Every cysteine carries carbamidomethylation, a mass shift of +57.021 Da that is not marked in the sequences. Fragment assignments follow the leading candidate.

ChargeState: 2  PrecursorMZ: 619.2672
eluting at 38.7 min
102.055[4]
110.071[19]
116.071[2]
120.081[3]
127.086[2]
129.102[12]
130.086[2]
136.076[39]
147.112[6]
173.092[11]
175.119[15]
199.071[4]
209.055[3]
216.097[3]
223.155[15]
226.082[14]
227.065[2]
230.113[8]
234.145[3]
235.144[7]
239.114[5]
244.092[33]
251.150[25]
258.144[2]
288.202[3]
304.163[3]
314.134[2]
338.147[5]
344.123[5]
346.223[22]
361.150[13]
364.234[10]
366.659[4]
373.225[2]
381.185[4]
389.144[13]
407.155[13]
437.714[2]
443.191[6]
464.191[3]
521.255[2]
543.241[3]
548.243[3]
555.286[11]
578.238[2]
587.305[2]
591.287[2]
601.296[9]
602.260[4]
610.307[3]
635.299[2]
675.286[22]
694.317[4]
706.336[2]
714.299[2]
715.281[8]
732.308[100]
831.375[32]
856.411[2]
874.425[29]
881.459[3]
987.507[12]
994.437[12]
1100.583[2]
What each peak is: 102.06 a1, 136.08 imm. Y, 175.12 y1, 216.10 a2, 226.08 b2-H2O, 227.07 b2-NH3, 244.09 b2, 304.16 y2, 338.15 y5^2, 366.66 y6^2, 389.14 b3-H2O, 407.16 b3, 464.19 y3, 578.24 y4, 675.29 y5, 714.30 y6-H2O, 715.28 y6-NH3, 732.31 y6, 831.38 y7, 994.44 y8
Peptide call: ENYVGPNCER, high, 99%
PTMs: only the fixed ones
Monoisotopic mass: 1236.5193 Da
Backbone bonds with an ion: 8 of 9
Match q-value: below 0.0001
Source protein: Laminin subunit alpha-4 (Lama4, P97927)
Protein's organism: Mus musculus
Precursor neutral mass: 1236.520 Da
Further peaks fit a co-eluting peptide: HLIPAANTGESK (2+, m/z 619.33): 147.11 y1, 234.15 y2, 251.15 b2, 364.23 b3, 521.26 y5, 635.30 y6, 706.34 y7, 874.43 y9, 987.51 y10

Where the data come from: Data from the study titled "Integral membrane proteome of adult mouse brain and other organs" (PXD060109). Sampled organism(s): Mus musculus. The sample: genotype: wild type; material: lung; extract: integral membrane fraction (carbonate-extracted); time: adult. Proteolytic enzyme: trypsin.